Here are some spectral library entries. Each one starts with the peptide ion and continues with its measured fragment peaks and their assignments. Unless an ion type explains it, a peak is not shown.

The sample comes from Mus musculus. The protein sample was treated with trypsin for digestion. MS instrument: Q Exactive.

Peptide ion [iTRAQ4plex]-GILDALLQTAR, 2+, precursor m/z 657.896
{101.071, 30} (imm(Q)),
{145.109, 77} (cleaved tag),
{158.092, 77} (y1-NH3),
{173.092, 29} (internal-TA),
{174.135, 165} (a1),
{175.119, 329} (y1),
{185.129, 25} (internal-AL),
{202.130, 568} (b1),
{212.103, 41} (internal-QT-H2O),
{229.129, 59} (y2-NH3),
{230.114, 38} (internal-QT),
{242.150, 70} (internal-LQ),
{246.156, 97} (y2),
{287.220, 449} (a2),
{298.212, 23} (internal-ALL),
{300.155, 105} (internal-LDA),
{315.215, 610} (b2),
{325.187, 24} (internal-LQT-H2O),
{330.177, 69} (y3-NH3),
{343.197, 21} (internal-LQT),
{347.204, 73} (y3),
{400.304, 132} (a3),
{413.239, 83} (internal-ILDA),
{428.299, 225} (b3),
{458.236, 70} (y4-NH3),
{475.262, 110} (y4),
{543.326, 605} (b4),
{571.320, 36} (y5-NH3),
{586.370, 33} (a5),
{588.347, 205} (y5),
{614.363, 387} (b5),
{648.892, 26} (p-H2O^2),
{699.453, 42} (a6),
{701.431, 195} (y6),
{727.448, 307} (b6),
{754.456, 21} (y7-H2O),
{755.442, 30} (y7-NH3),
{772.468, 999} (y7),
{840.532, 78} (b7),
{869.487, 23} (y8-H2O),
{870.469, 46} (y8-NH3),
{887.495, 682} (y8),
{1000.579, 632} (y9),
{1113.663, 215} (y10)
Match confidence: 99%

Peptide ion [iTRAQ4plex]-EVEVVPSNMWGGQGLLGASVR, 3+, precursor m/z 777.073
{101.071, 70} (imm(Q)),
{104.053, 94} (imm(M)),
{145.109, 126} (cleaved tag),
{158.092, 68} (y1-NH3),
{159.091, 664} (imm(W)),
{175.119, 548} (y1),
{246.156, 105} (a1),
{274.152, 145} (b1),
{274.187, 57} (y2),
{281.124, 83} (internal-PSN-H2O),
{299.134, 172} (internal-PSN),
{361.220, 78} (y3),
{373.219, 110} (b2),
{430.174, 80} (internal-PSNM),
{489.277, 256} (y5),
{502.263, 693} (b3),
{573.337, 121} (a4),
{601.331, 999} (b4),
{602.361, 142} (y6),
{672.406, 55} (a5),
{700.400, 811} (b5),
{715.449, 76} (y7),
{772.468, 312} (y8),
{900.531, 88} (y9),
{957.545, 229} (y10),
{997.550, 72} (y11-NH3),
{998.529, 75} (b8),
{1014.567, 780} (y11),
{1129.565, 54} (b9),
{1200.647, 226} (y12)
Match confidence: 99%

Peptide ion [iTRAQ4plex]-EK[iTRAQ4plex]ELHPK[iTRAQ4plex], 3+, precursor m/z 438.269
{110.071, 626} (imm(H)),
{145.108, 283} (cleaved tag),
{194.638, 69} (y2^2),
{223.155, 36} (internal-LH-CO),
{246.156, 55} (a1),
{251.149, 35} (internal-LH),
{263.167, 37} (y3^2),
{273.678, 33} (b2^2),
{274.151, 47} (b1),
{274.188, 39} (y1-NH3),
{291.215, 713} (y1),
{338.199, 418} (b3^2),
{370.257, 38} (y2-H2O),
{374.252, 43} (internal-K[iTRAQ4plex]E-CO),
{388.268, 999} (y2),
{394.742, 74} (b4^2),
{402.247, 92} (internal-K[iTRAQ4plex]E),
{518.350, 38} (a2),
{546.348, 93} (b2),
{647.398, 107} (a3),
{675.393, 309} (b3),
{760.481, 53} (a4),
{788.477, 130} (b4)
Match confidence: 99%

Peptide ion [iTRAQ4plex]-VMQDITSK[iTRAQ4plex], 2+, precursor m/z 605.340
{145.108, 667} (cleaved tag),
{216.182, 165} (a1),
{244.177, 259} (b1),
{291.215, 999} (y1),
{375.133, 56} (internal-MQD),
{375.219, 53} (b2),
{378.247, 298} (y2),
{479.295, 301} (y3),
{503.279, 53} (b3),
{592.379, 240} (y4),
{618.303, 220} (b4),
{707.406, 121} (y5),
{731.390, 49} (b5),
{817.457, 44} (y6-H2O),
{818.438, 83} (y6-NH3),
{835.466, 92} (y6),
{966.505, 272} (y7)
Match confidence: 99%

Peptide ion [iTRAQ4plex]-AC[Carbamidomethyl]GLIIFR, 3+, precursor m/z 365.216
{112.087, 62} (imm(R-NH3)),
{120.081, 782} (imm(F)),
{145.108, 304} (cleaved tag),
{158.092, 308} (y1-NH3),
{175.119, 971} (y1),
{188.149, 99} (a1),
{199.180, 174} (internal-LI-CO),
{216.145, 167} (b1),
{227.175, 84} (internal-LI),
{233.165, 122} (internal-IF-CO),
{261.159, 38} (internal-IF),
{305.160, 429} (y2-NH3),
{322.187, 619} (y2),
{348.182, 125} (a2),
{376.177, 312} (b2),
{405.204, 86} (a3),
{418.242, 52} (y3-NH3),
{433.198, 999} (b3),
{435.271, 751} (y3),
{518.288, 405} (a4),
{546.282, 216} (b4),
{548.355, 238} (y4)
Match confidence: 99%

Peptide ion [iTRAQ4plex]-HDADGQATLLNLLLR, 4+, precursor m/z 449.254
{145.108, 233} (cleaved tag),
{158.092, 136} (y1-NH3),
{175.119, 799} (y1),
{199.180, 225} (internal-LL-CO),
{200.140, 218} (internal-LN-CO),
{227.175, 165} (internal-LL),
{228.134, 307} (internal-LN),
{271.177, 264} (y2-NH3),
{288.202, 456} (y2),
{292.132, 190} (b4^2),
{311.638, 123} (b5-H2O^2),
{320.643, 339} (b5^2),
{341.218, 215} (internal-LLN),
{375.666, 150} (b6-H2O^2),
{376.161, 132} (b6-NH3^2),
{384.673, 807} (b6^2),
{397.195, 264} (b2),
{401.287, 718} (y3),
{420.192, 231} (b7^2),
{461.711, 403} (b8-H2O^2),
{468.232, 171} (b3),
{514.371, 450} (y4),
{583.259, 589} (b4),
{611.386, 216} (y5-NH3),
{628.414, 999} (y5),
{640.281, 391} (b5),
{724.470, 133} (y6-NH3),
{741.498, 297} (y6),
{768.340, 581} (b6),
{839.376, 174} (b7),
{922.414, 356} (b8-H2O)
Match confidence: 99%